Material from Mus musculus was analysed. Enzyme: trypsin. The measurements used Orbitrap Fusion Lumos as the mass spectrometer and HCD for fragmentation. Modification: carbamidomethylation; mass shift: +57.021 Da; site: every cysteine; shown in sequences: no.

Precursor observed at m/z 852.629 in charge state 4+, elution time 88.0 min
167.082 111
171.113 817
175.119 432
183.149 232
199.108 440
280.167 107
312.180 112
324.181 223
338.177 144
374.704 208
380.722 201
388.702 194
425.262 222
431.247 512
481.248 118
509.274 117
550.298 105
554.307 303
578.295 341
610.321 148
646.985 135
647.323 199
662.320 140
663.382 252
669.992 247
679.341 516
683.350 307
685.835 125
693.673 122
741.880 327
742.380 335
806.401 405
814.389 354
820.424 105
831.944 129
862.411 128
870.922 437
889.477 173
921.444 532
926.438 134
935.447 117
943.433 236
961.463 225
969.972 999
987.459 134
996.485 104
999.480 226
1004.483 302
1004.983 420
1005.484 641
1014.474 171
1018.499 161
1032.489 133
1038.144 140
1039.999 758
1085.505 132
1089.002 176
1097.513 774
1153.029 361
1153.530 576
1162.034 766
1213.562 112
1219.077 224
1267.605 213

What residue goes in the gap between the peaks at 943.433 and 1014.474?
The gap comes to 71.041. The residue that fits is alanine (A), residue mass 71.037.

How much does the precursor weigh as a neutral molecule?
Computed: 3406.487 Da. Method: (m/z − 1.00728) × 4.

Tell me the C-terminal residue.
It is arginine (R).

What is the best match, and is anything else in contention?
TPPSNLS(ph)PIEDAS(ph)PTEELRQAAEMEELHR [probable]

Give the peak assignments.
171.113: a2, 175.119: y1, 199.108: b2, 312.180: y2, 425.262: y3, 509.274: internal PPSNL, 554.307: y4, 610.321: b6, 646.985: y16^3, 647.323: y16^3+i, 679.341: b7-H3PO4, 683.350: y5, 741.880: y12^2, 742.380: y12^2+i, 806.401: y13^2, 814.389: y6, 862.411: y14-NH3^2, 870.922: y14^2, 889.477: b9-H3PO4, 921.444: y15^2, 943.433: y7, 961.463: y16-NH3^2, 969.972: y16^2, 987.459: b9, 1004.483: y17-H3PO4^2, 1004.983: y17-H3PO4^2+i, 1005.484: y17-H3PO4^2+2i, 1014.474: y8, 1039.999: y18-H3PO4^2, 1085.505: y9, 1089.002: y18^2, 1097.513: y19-H3PO4^2, 1162.034: y20-H3PO4^2, 1213.562: y10